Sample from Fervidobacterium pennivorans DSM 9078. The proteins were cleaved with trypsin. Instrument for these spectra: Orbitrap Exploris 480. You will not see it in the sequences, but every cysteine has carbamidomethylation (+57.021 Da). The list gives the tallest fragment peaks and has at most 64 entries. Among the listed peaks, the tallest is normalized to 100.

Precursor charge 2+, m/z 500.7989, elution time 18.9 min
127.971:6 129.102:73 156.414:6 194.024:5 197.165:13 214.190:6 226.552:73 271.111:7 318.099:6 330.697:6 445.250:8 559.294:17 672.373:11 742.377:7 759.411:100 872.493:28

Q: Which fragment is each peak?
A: a2 214.190, y5 445.250, y6 559.294, y7 672.373, y8-NH3 742.377, y8 759.411, y9 872.493

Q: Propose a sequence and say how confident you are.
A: KISLNGAAAR
Assignment confidence: 99%
Other contenders: none found

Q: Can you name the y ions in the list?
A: y5, y6, y7, y8 and y9.

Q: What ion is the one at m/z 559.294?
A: The ion y6 gives the peak at m/z 559.294; it corresponds to the last 6 residues (NGAAAR), charge 1+.

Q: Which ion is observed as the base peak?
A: m/z 759.411 corresponds to y8, i.e. the last 8 residues (SLNGAAAR), charge 1+.

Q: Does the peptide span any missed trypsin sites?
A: The number of missed sites is 1: after K1.